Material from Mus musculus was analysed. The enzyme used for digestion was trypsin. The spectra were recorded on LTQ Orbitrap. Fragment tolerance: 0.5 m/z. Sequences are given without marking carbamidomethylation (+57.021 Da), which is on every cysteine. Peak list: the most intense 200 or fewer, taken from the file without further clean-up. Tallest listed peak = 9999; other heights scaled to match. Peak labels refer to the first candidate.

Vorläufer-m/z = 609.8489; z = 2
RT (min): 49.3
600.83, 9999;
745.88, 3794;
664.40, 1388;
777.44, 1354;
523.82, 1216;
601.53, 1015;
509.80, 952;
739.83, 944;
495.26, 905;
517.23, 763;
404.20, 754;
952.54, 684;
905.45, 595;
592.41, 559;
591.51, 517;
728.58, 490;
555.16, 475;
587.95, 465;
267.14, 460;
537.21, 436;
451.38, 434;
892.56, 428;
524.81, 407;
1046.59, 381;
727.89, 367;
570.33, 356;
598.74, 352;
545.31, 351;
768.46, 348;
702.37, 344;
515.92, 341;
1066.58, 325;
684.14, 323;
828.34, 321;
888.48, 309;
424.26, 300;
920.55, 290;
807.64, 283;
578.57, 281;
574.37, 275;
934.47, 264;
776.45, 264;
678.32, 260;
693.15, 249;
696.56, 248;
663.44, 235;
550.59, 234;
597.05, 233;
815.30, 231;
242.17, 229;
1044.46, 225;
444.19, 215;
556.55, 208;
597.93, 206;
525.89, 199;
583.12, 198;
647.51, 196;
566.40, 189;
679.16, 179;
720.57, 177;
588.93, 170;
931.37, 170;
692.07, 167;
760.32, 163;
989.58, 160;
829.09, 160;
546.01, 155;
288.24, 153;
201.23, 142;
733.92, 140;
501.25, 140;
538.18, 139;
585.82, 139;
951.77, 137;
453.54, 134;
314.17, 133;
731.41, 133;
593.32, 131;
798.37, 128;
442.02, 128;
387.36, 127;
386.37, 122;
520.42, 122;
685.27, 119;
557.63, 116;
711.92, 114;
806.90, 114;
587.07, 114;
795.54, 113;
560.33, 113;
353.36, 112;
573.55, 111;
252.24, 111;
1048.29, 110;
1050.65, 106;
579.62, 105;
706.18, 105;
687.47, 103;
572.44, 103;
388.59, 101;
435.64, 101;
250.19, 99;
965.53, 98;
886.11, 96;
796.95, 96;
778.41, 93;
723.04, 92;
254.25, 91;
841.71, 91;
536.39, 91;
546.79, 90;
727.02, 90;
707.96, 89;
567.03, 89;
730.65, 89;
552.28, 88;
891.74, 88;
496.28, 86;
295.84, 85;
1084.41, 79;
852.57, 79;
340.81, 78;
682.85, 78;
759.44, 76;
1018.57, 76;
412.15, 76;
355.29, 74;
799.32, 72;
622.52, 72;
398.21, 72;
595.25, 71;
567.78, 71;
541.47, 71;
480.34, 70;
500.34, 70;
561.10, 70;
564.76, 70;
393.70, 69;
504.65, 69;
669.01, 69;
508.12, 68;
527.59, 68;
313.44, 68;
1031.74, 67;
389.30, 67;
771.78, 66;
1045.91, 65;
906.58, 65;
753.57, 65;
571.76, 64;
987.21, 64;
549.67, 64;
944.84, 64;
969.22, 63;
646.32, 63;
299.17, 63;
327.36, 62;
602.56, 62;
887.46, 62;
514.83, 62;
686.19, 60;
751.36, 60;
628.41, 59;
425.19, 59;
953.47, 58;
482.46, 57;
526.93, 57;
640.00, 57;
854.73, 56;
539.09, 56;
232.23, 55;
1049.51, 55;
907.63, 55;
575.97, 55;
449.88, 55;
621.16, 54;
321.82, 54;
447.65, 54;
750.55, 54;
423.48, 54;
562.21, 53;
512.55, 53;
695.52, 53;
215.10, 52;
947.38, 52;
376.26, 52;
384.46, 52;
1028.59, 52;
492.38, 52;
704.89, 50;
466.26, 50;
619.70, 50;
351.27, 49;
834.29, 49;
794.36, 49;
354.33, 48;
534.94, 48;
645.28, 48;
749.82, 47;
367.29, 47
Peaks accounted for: precursor-H2O++ = 600.83 | y5 = 664.40 | y6 = 777.44 | precursor-NH3++ = 601.53 | y8++ = 509.80 | y4 = 517.23 | y3 = 404.20 | b8 = 952.54 | y7 = 905.45 | y2 = 267.14 | b5-H2O = 537.21 | y9++ = 545.31 | b6 = 702.37 | b9 = 1066.58 | y7-NH3 = 888.48 | b4-H2O = 424.26 | b8-H2O = 934.47 | b5-H2O isotope = 538.18 | y6 isotope = 778.41 | y7 isotope = 906.58 | b8 isotope = 953.47
Match: EALQLFIHNK(+6)
Probability correct: 99%
Formula: C50[13C]6H89N15O15; Mass error: -2.6 ppm; Intensity explained: 41%; Protein: Procollagen-lysine,2-oxoglutarate 5-dioxygenase 2 (Plod2, Q9R0B9); Protein's organism: Mus musculus; Order taken from the database: none